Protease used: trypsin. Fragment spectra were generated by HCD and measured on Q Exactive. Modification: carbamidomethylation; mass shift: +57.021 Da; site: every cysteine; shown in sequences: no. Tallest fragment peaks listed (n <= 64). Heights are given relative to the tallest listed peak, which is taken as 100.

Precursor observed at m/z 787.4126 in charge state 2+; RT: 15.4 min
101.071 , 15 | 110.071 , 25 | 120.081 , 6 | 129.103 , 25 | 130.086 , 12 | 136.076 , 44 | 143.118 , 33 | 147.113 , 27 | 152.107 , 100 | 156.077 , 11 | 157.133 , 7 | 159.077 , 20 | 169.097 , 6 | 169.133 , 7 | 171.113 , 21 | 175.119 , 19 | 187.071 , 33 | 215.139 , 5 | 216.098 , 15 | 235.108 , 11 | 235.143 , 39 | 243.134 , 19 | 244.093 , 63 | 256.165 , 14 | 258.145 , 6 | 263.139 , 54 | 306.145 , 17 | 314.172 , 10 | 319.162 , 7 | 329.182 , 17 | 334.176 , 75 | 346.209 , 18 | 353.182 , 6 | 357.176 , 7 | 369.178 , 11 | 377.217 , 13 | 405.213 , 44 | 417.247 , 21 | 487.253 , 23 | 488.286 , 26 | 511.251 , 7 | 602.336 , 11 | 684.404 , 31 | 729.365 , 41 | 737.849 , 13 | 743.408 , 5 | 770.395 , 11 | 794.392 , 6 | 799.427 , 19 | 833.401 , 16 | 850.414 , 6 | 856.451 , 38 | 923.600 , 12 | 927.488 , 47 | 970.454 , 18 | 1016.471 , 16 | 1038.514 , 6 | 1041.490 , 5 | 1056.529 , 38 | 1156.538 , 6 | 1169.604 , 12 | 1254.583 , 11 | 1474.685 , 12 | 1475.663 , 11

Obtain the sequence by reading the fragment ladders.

Neutral precursor mass: 1572.811 Da, from m/z 787.4126 at charge 2+.

y series | from C-terminus | start H2O + H+ (19.018):
y1 147.113: +128.095 = K
y3 346.209: +199.096 = perhaps A + Q (order unknown)
y4 417.247: +71.038 = A
y5 488.286: +71.039 = A
y ion 684.404: +196.118 = perhaps P + V (order unknown)
y ion 799.427: +115.023 = D
y ion 856.451: +57.024 = G
y ion 927.488: +71.037 = A
y ion 1056.529: +129.041 = E
y ion 1169.604: +113.075 = L/I
Difference between MH+ and the last y ion: 404.21 = residues left unassigned

The b ions, taken from the N-terminus, build up from a proton (1.007):
b2 263.139: +262.132 = perhaps V + Y (order unknown)
b3 334.176: +71.037 = A
b4 405.213: +71.037 = A

Partial sequence: [gap 262.132]AALEAGD[gap 196.118]AA[gap 199.096]K. L is written for L/I.

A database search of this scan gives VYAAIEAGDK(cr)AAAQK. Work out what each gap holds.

262.132 = VY (calculated 262.132)
196.118 = K(cr) (calculated 196.121)
199.096 = AQ (calculated 199.096)
Calculated mass 1572.815 Da; observed 1572.811 Da.

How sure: near certain, 99%
Identified fragments: b3 334.176, internal AGD 244.093, b2 263.139, y9 927.488, imm(Y) 136.076, b4 405.213, y14-NH3++ 729.365, a2 235.143, y8 856.451, y10 1056.529, y6 684.404, y1 147.113, y5 488.286, y1-H2O 129.103, y4 417.247, y7 799.427, internal IE 243.134, y3 346.209, internal YAA 306.145, y3-NH3 329.182, imm(Q) 101.071, internal AAI 256.165, a4 377.217, y11 1169.604, y1-NH3 130.086, internal GDK(cr) 369.178, internal YA 235.108, internal AIE 314.172, y2-NH3 258.145, y10-H2O 1038.514, internal IE-CO 215.139